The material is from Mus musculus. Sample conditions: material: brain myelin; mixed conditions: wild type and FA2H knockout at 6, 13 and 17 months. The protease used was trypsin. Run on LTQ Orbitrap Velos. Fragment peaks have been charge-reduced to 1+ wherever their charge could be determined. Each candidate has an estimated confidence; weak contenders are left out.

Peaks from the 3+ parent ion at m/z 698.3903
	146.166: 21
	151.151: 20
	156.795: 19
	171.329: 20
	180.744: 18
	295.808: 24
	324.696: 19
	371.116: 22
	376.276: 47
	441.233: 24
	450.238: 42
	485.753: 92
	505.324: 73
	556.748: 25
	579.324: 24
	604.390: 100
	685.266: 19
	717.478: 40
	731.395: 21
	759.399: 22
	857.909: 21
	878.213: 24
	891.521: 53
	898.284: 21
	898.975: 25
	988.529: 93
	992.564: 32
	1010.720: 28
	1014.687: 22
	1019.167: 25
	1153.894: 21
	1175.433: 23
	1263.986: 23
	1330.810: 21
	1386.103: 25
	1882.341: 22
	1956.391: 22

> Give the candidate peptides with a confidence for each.
[+229.1629]-VGEATETALTC[+71.0371]LVEK[+229.1629]
Estimated probability: 99%

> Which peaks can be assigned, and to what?
376.276  y1
505.324  y2
604.390  y3
717.478  y4
891.521  y5
988.529  b8
992.564  y6

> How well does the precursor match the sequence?
Theoretical m/z 698.3903; mass error 0.0 ppm.

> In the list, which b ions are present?
b8.